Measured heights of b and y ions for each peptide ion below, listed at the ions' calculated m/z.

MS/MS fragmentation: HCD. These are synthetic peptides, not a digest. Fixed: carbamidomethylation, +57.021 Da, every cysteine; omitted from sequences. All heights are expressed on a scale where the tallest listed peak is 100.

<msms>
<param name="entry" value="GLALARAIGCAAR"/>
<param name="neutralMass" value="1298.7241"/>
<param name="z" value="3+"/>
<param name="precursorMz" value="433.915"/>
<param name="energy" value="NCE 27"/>
<mzs>171.113 175.119 242.150 437.737 473.256 529.798 534.245 565.317 653.409 718.366</mzs>
<intensities>10 2 5 1 22 30 6 100 2 2</intensities>
<ann>"b2" "y1" "b3" "y8++" "y9++" "y10++" "y5" "y11++" "b7" "y7"</ann>
</msms>

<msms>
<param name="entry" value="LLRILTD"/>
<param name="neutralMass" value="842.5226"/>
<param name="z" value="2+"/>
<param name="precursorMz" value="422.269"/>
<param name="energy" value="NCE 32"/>
<mzs>134.045 227.175 235.092 248.684 383.277 496.361 609.445 617.362 710.492 730.446</mzs>
<intensities>59 15 69 5 72 60 100 70 16 53</intensities>
<ann>"y1" "b2" "y2" "b4++" "b3" "b4" "b5" "y5" "b6" "y6"</ann>
</msms>

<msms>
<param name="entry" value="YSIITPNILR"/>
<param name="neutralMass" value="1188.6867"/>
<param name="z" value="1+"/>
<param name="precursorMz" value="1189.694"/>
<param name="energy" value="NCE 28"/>
<mzs>175.119 288.203 364.187 401.287 477.271 578.318 612.383 713.430 789.414 902.498 1015.582</mzs>
<intensities>100 13 7 14 10 27 41 7 9 21 14</intensities>
<ann>"y1" "y2" "b3" "y3" "b4" "b5" "y5" "y6" "b7" "b8" "b9"</ann>
</msms>

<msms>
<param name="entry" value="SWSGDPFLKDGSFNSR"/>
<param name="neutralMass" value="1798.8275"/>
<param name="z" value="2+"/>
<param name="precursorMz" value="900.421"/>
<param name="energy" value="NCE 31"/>
<mzs>175.119 262.151 274.119 361.151 376.194 512.265 523.262 533.199 585.799 610.294 634.325 667.316 691.839 720.349 763.865 777.320 782.343 856.905 890.404 910.438 1023.522 1133.526 1267.643 1439.691 1526.723</mzs>
<intensities>8 3 38 2 2 3 6 10 3 2 100 45 7 8 25 3 42 3 8 45 24 3 56 3 8</intensities>
<ann>"y1" "y2" "b2" "b3" "y3" "y9++" "y4" "b5" "y10++" "y5" "y11++" "y6" "y12++" "y13++" "y14++" "b7" "y7" "y15++" "b8" "y8" "y9" "b10" "y11" "y13" "y14"</ann>
</msms>